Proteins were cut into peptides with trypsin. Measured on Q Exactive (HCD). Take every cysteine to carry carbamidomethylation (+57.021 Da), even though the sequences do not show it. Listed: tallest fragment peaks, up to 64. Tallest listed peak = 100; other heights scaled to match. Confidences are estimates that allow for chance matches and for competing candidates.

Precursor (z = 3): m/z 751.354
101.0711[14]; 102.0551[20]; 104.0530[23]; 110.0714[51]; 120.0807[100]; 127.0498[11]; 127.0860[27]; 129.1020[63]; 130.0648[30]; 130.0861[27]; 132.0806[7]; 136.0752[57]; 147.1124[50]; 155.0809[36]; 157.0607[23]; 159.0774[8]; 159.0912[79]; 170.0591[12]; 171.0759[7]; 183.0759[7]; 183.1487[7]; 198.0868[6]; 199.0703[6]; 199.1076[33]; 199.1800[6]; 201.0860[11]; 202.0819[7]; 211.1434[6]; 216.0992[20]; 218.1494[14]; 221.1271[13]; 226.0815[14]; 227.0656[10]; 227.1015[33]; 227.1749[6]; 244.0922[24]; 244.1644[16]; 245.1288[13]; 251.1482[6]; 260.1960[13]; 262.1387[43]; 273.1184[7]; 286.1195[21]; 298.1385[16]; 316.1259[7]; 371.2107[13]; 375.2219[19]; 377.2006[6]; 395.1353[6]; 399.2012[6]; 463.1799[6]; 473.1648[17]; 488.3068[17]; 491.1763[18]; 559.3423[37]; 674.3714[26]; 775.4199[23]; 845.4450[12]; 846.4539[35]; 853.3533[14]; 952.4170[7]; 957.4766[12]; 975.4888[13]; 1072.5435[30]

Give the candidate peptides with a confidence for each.
GPMIM[Oxidation]SGYVNDPEATNALIDK
Estimated probability: 98%

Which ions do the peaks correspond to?
147.1124  y(1)
262.1387  y(2)
375.2219  y(3)
488.3068  y(4)
559.3423  y(5)
155.0809  b(2)
286.1195  b(3)
399.2012  b(4)
853.3533  b(8)
952.4170  b(9)
129.1020  y(1)-H2O
130.0861  y(1)-NH3
957.4766  y(9)-NH3
127.0860  a(2)
371.2107  a(4)
298.1385  int. PEA
102.0551  Imm-E
104.0530  Imm-M
136.0752  Imm-Y